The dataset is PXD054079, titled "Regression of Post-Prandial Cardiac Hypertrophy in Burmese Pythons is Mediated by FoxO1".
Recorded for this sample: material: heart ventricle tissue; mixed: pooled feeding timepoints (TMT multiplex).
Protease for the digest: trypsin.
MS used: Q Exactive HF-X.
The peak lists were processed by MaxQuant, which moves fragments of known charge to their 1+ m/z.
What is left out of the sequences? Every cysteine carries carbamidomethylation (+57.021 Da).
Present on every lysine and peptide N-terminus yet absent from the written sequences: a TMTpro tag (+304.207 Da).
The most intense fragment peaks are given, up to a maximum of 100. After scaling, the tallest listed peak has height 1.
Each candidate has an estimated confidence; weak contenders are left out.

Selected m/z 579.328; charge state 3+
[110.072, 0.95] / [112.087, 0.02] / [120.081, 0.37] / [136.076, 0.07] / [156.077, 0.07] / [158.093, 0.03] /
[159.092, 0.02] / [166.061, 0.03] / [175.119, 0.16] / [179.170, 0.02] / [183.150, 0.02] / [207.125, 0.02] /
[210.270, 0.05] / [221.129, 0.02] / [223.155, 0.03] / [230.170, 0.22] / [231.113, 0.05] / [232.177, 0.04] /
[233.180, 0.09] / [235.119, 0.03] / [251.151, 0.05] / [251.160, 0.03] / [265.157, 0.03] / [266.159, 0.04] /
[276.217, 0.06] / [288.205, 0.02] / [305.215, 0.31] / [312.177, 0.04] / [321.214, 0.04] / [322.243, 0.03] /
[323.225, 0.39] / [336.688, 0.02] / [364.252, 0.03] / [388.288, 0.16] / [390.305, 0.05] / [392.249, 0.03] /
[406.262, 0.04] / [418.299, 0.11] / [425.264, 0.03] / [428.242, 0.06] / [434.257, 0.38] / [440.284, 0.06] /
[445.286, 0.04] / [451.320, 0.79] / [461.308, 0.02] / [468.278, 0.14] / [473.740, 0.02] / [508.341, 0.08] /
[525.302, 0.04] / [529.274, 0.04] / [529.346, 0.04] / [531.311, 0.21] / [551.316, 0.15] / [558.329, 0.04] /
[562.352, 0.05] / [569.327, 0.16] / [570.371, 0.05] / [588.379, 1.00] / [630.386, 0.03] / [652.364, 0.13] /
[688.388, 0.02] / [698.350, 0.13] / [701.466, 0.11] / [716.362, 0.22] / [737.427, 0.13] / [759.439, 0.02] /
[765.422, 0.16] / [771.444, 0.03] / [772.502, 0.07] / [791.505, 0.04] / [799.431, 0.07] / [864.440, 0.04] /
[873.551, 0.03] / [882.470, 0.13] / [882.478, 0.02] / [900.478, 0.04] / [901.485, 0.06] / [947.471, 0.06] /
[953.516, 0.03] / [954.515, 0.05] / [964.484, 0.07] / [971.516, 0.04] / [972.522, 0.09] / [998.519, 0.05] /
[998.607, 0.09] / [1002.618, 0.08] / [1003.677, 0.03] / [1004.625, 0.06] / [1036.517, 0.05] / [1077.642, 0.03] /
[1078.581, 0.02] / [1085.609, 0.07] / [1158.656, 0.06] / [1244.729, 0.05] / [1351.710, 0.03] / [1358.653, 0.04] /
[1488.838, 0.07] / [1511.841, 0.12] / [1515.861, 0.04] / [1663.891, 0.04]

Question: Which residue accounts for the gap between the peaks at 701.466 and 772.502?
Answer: With a residue mass of 71.037, alanine (A) matches the gap of 71.036.

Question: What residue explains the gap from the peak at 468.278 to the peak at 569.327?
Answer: Taking the difference yields 101.049, in agreement with threonine (T), residue mass 101.048.

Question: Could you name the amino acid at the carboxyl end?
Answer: The residue is lysine (K).

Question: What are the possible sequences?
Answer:
1) YTM(+15.99)FTAIHK (99%)

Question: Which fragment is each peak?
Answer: 110.072 (H immonium) | 120.081 (F immonium) | 136.076 (Y immonium) | 223.155 (int(IH-28)) | 251.151 (int(IH)) | 305.215 (whole tag) | 440.284 (a1) | 451.320 (y1) | 468.278 (b1) | 551.316 (b2-18) | 569.327 (b2) | 570.371 (y2-18) | 588.379 (y2) | 652.364 (b3-64) | 698.350 (b3-18) | 701.466 (y3) | 716.362 (b3) | 772.502 (y4) | 799.431 (b4-64) | 873.551 (y5) | 900.478 (b5-64) | 964.484 (b5) | 971.516 (b6-64) | 1002.618 (y6-18)

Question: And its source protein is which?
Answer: GMP reductase (LOC103051745, A0A9F5MWF3), residues 62 to 70.